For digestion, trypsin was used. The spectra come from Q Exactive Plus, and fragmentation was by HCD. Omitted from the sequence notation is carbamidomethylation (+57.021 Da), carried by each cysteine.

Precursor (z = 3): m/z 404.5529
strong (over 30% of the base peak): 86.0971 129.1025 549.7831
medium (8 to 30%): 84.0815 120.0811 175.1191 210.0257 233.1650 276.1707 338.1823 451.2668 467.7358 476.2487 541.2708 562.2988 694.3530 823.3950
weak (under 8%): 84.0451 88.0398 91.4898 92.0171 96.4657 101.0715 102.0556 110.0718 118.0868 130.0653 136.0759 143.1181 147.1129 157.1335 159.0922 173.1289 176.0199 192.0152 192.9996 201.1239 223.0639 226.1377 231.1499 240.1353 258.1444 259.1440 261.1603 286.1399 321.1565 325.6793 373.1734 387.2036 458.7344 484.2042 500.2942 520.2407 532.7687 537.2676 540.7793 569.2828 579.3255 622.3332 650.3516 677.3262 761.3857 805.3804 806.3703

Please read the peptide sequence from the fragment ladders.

The precursor ion (m/z 404.5529, charge 3+) has a neutral mass of 1210.637 Da.

Reading the y ions from the C-terminus, with water plus a proton (19.018) as the start:
y1 175.1191: +156.1013 = R
y2 338.1823: +163.0632 = Y
y3 451.2668: +113.0845 = L/I
y4 579.3255: +128.0587 = Q
y5 694.3530: +115.0275 = D
y6 823.3950: +129.0420 = E
Delta mass, final y ion to intact peptide (MH+): 388.25 = a gap, left open

b ions: N-terminus first, starting mass one proton (1.007):
b2 261.1603: +260.1530 = possibly F + L/I (order not shown)
b(n) 761.3857: +500.2254 = a gap, left open
Last b ion to whole peptide (MH+, less water): 432.25 = a gap, left open

From b 261.1603, y 823.3950 and the neutral mass: 128.10 = K

So far the sequence reads [260.1530 Da]KEDQLYR, with masses in place of the unread parts. Any L could be I.

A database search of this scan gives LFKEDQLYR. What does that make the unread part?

LF accounts for the 260.1530 gap (calc. 260.152).
Whole peptide: calculated 1210.635 Da, measured 1210.637.

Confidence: highly likely
Annotated peaks: 175.12: y1; 338.18: y2; 451.27: y3; 226.14: y3++; 579.33: y4; 694.35: y5; 823.40: y6; 476.25: y7++; 549.78: y8++; 261.16: b2; 761.39: b6; 321.16: y2-NH3; 562.30: y4-NH3; 677.33: y5-NH3; 805.38: y6-H2O; 806.37: y6-NH3; 467.74: y7-NH3++; 540.78: y8-H2O++; 541.27: y8-NH3++; 233.17: a2; 240.14: internal-KE-H2O; 258.14: internal-KE; 276.17: internal-FK; 373.17: internal-KED; 520.24: internal-FKED; 84.05: imm E-H2O; 84.08: imm K-NH3; 86.10: imm L/I; 88.04: imm D; 101.07: imm Q; 102.06: imm E; 120.08: imm F; 136.08: imm Y